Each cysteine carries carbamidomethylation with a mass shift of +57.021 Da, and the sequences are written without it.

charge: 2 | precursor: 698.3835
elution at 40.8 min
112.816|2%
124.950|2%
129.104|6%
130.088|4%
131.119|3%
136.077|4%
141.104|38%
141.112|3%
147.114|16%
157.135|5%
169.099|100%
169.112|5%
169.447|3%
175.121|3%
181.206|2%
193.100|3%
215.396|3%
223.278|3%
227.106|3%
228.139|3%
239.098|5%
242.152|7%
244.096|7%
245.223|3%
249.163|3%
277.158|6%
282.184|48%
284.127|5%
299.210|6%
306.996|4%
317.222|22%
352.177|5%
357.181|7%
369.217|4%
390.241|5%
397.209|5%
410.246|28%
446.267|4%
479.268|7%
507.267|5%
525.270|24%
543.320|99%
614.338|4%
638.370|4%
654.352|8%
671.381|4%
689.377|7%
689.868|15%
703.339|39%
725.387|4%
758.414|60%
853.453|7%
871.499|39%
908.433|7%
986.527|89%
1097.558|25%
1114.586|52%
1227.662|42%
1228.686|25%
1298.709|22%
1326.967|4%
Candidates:
- PALQDLSQPEGLK: 99%
Modifications: none
Precursor mass error: +8.5 ppm
Matched intensity: 83%
Protein's organism: Homo sapiens
Neutral mass: 1394.752 Da
Fragment ions: y1-H2O 129.104, y1-NH3 130.088, a2 141.104, y1 147.114, b2 169.099, int(PE) 227.106, int(LQ) 242.152, int(QD) 244.096, b3 282.184, int(PEG) 284.127, y3-H2O 299.210, y3 317.222, int(LQD) 357.181, int(PEGL) 397.209, b4 410.246, y4 446.267, b5-H2O 507.267, b5 525.270, y5 543.320, y11 2+ 614.338, y6-NH3 654.352, y6 671.381, precursor-H2O 2+ 689.377, precursor-NH3 2+ 689.868, b7 725.387, y7 758.414, b8 853.453, y8 871.499, y9 986.527, y10-NH3 1097.558, y10 1114.586, y11 1227.662, y12 1298.709

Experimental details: Organism: Homo sapiens. The fragments were produced by HCD.